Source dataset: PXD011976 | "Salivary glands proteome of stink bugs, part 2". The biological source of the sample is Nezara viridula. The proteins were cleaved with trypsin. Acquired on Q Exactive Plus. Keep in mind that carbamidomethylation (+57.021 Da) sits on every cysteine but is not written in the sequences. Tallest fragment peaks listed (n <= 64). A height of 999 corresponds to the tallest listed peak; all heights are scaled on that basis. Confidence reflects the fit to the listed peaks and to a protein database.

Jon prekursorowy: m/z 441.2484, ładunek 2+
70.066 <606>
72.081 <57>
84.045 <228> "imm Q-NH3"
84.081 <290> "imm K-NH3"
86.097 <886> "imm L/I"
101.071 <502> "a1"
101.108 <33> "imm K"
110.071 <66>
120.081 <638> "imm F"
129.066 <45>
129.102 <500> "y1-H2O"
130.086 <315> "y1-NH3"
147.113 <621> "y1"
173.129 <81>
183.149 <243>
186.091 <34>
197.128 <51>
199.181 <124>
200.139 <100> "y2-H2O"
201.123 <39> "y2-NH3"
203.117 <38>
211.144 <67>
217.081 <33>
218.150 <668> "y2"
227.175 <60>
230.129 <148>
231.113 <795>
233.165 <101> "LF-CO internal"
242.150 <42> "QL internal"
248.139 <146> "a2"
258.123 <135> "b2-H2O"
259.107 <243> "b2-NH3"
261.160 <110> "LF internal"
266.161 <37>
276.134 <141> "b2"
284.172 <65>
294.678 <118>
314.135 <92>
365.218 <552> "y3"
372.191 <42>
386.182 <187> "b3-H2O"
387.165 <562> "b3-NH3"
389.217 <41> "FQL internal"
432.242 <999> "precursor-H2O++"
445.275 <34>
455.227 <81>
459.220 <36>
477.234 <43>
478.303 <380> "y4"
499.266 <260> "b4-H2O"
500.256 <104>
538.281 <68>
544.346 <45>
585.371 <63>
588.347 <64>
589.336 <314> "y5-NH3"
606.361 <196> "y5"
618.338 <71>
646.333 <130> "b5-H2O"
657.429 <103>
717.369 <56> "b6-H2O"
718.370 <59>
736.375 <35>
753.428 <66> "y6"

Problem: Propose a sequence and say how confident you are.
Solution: QFQLFAK
Confidence in the match: 99%
Lower-ranked matches: -

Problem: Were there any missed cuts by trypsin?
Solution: There are none.

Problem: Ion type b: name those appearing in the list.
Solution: b2.

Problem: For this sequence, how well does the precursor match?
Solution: theoretical_mz=441.2476; error=+1.8 ppm.

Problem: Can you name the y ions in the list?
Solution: y1, y2, y3, y4, y5 and y6.